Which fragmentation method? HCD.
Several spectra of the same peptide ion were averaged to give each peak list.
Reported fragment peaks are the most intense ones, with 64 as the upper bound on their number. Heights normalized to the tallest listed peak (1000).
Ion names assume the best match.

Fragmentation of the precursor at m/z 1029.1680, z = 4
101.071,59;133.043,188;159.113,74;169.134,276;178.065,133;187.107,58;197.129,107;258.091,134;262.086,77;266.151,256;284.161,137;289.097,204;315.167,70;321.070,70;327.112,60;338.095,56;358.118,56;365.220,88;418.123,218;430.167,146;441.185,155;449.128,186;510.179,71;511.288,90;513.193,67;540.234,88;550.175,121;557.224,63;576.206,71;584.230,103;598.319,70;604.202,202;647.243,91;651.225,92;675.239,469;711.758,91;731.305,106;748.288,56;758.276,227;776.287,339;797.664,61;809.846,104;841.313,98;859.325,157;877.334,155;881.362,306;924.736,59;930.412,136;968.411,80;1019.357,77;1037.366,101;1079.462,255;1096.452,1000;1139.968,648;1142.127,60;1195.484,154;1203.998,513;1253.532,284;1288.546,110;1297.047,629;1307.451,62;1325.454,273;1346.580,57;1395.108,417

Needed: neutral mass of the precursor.
Evaluating 4 × (m/z − 1.00728) gives 4112.643 Da.

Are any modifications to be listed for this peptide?
Yes, carbamidomethylation on C2, carbamidomethylation on C3, carbamidomethylation on C8, carbamidomethylation on C9, carbamidomethylation on C18, carbamidomethylation on C19, carbamidomethylation on C23, carbamidomethylation on C29 and carbamidomethylation on C33.

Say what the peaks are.
881.362 y7 | 441.185 y7++ | 1079.462 y9 | 540.234 y9++ | 809.846 y14++ | 1096.452 y18++ | 731.305 y18+++ | 1139.968 y19++ | 1203.998 y20++ | 1253.532 y21++ | 1346.580 y23++ | 1395.108 y24++ | 930.412 y24+++ | 258.091 b2 | 418.123 b3 | 604.202 b4 | 675.239 b5 | 776.287 b6 | 877.334 b7 | 1037.366 b8 | 1325.454 b10 | 1195.484 y20-NH3++ | 758.276 b6-H2O | 859.325 b7-H2O | 1019.357 b8-H2O | 1307.451 b10-H2O | 576.206 a4 | 647.243 a5 | 748.288 a6 | 159.113 int(VS-CO) | 169.134 int(PV-CO) | 187.107 int(VS) | 197.129 int(PV) | 262.086 int(TC[Carbamidomethyl]) | 266.151 int(PVS-H2O) | 284.161 int(PVS) | 289.097 int(C[Carbamidomethyl]Q) | 315.167 int(SVQ) | 321.070 int(C[Carbamidomethyl]C[Carbamidomethyl]) | 449.128 int(C[Carbamidomethyl]C[Carbamidomethyl]Q) | 511.288 int(PVSVQ) | 550.175 int(TC[Carbamidomethyl]C[Carbamidomethyl]Q) | 598.319 int(PVSVQS) | 101.071 imm. Q | 133.043 imm. C(cam)

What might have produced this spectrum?
PC[Carbamidomethyl]C[Carbamidomethyl]WATTC[Carbamidomethyl]C[Carbamidomethyl]QPVSVQSPC[Carbamidomethyl]C[Carbamidomethyl]RPPC[Carbamidomethyl]GQPTPC[Carbamidomethyl]STTC[Carbamidomethyl]R
ID confidence: very high